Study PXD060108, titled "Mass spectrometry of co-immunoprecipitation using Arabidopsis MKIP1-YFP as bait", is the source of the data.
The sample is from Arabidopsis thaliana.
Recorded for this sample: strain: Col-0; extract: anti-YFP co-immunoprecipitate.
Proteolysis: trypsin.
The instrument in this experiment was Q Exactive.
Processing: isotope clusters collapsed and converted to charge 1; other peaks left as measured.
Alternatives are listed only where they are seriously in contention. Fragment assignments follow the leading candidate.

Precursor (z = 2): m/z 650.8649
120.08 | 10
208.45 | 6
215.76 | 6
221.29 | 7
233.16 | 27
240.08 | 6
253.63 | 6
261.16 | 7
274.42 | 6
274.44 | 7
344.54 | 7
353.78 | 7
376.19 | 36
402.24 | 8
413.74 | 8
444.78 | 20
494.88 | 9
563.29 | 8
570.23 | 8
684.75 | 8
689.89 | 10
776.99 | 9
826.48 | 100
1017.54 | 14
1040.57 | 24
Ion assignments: y8+ (826.48), y8++ (413.74), y10+ +DV (1040.57), b2+ +FI (261.16), b3+ +D (376.19), a2+ (233.16), F immonium (120.08)
Assignment: FIDVPVDLVAGR
Certainty: 0.90
Mods: none
Calculated monoisotopic mass: 1299.7187 Da
Precursor mass error: -2.6 ppm
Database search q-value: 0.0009
Order not fixed by the main ion series: F1-I2, P5-R12